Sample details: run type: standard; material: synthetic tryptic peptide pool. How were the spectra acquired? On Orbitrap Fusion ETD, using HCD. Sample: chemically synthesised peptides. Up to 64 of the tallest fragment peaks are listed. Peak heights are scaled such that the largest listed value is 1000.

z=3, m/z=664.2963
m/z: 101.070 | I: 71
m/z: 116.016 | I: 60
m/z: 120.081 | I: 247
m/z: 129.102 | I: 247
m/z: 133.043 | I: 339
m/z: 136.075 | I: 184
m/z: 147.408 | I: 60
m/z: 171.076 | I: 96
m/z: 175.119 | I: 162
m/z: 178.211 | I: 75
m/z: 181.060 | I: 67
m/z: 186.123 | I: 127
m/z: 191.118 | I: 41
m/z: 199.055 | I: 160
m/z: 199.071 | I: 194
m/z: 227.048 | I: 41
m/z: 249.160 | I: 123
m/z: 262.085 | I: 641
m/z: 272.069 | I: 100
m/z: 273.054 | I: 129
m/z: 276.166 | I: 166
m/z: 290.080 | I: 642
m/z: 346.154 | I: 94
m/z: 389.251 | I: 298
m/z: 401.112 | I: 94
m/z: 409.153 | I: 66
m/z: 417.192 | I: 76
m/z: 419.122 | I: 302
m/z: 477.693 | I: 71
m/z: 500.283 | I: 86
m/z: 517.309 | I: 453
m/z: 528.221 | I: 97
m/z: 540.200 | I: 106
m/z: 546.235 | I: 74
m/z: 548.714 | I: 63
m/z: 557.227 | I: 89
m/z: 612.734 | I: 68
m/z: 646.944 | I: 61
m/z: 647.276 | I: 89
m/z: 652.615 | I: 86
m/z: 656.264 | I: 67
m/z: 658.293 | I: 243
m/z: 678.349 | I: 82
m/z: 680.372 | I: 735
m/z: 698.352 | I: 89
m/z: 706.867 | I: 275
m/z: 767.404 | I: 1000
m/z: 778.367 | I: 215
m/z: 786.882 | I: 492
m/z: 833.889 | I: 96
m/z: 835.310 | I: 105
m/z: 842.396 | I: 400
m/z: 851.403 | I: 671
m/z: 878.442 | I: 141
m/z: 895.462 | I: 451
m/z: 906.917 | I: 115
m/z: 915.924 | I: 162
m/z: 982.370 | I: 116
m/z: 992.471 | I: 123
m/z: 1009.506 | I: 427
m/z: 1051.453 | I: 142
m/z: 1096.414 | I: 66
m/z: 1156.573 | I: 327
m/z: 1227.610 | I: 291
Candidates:
  C[Carbamidomethyl]EEC[Carbamidomethyl]GKAFNQSYQLTR (very strong)
Formula: C82H127N25O29S2
Error: -0.1 ppm
Observed mass: 1989.867 Da
Peak assignments: [(175.12, "y1"), (276.17, "y2"), (389.25, "y3"), (517.31, "y4"), (680.37, "y5"), (767.40, "y6"), (895.46, "y7"), (1009.51, "y8"), (1156.57, "y9"), (1227.61, "y10"), (678.35, "y11++"), (706.87, "y12++"), (786.88, "y13++"), (851.40, "y14++"), (915.92, "y15++"), (290.08, "b2"), (419.12, "b3"), (835.31, "b7"), (982.37, "b8"), (1096.41, "b9"), (548.71, "b9++"), (656.26, "b11++"), (186.12, "y3-H2O++"), (500.28, "y4-NH3"), (878.44, "y7-NH3"), (992.47, "y8-NH3"), (698.35, "y12-NH3++"), (778.37, "y13-NH3++"), (842.40, "y14-H2O++"), (906.92, "y15-H2O++"), (272.07, "b2-H2O"), (401.11, "b3-H2O"), (409.15, "b7-H2O++"), (540.20, "b9-NH3++"), (133.04, "a1"), (262.09, "a2"), (658.29, "precursor-H2O+++"), (346.15, "internal C[Carbamidomethyl]GK"), (417.19, "internal C[Carbamidomethyl]GKA"), (101.07, "imm. Q"), (120.08, "imm. F"), (136.08, "imm. Y")]